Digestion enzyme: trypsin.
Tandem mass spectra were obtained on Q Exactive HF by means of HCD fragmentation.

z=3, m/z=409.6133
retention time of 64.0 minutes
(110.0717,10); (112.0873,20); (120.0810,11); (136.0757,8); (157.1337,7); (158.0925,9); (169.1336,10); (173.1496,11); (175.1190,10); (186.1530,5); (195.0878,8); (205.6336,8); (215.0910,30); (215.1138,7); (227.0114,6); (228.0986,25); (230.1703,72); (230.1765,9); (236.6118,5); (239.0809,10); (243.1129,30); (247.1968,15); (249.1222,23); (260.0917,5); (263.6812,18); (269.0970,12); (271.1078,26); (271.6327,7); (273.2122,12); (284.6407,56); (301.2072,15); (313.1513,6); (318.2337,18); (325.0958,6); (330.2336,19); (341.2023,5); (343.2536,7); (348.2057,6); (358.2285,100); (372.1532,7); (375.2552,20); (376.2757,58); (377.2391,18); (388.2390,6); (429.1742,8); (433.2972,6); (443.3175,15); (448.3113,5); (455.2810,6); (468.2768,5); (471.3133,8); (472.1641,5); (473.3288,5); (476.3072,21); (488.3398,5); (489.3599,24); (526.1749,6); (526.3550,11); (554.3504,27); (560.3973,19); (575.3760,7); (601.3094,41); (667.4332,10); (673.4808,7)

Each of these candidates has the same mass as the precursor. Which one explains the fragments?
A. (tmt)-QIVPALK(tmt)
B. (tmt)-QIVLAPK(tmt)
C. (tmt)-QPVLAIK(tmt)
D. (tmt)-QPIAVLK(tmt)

Option C: (tmt)-QPVLAIK(tmt). Looking at matched b and y ions, we get 6 for A, 4 for B, 8 for C and 5 for D.

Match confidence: 99%
Peak assignments:
  376.2757 y1
  489.3599 y2
  560.3973 y3
  673.4808 y4
  358.2285 b1
  455.2810 b2
  554.3504 b3
  667.4332 b4
  330.2336 a1
  526.3550 a3
  230.1703 intact tag